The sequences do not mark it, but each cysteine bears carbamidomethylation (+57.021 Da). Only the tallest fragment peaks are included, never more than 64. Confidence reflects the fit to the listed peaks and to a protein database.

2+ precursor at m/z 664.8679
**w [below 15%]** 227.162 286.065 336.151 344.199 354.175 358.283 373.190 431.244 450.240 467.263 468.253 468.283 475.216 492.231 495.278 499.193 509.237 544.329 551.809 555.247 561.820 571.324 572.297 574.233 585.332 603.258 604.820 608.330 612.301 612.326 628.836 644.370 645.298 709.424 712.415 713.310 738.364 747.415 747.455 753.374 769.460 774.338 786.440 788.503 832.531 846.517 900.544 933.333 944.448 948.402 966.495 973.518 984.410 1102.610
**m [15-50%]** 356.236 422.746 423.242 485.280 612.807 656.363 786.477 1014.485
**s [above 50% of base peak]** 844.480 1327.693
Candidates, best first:
- LNKEPPNLTFR: 99%
PTMs: none; Formula: C60H97N17O17; Calculated mass: 1327.7248 Da; Backbone bonds with an ion: 5 of 10; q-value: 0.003; Species: Arabidopsis thaliana; Measured neutral mass: 1327.721 Da; Residues whose order the peaks leave open: N2-K3, P6-L8, T9-R11
Annotated peaks: {"356.236": "b3", "422.746": "y7++", "423.242": "y3", "467.263": "b4-H2O", "468.253": "b4-NH3", "485.280": "b4", "495.278": "b9-H2O++", "608.330": "y10++", "656.363": "p-NH3++", "747.415": "y6", "844.480": "y7", "973.518": "y8"}

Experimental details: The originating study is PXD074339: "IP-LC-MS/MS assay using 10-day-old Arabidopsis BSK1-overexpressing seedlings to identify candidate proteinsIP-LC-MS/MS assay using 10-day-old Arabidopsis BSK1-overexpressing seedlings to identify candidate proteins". Sample from Arabidopsis thaliana. Sample conditions: material: seedlings; time: 10 days; extract: anti-GFP immunoprecipitation. For digestion, trypsin was used. Instrument used: timsTOF Pro. Fragmentation used: CID.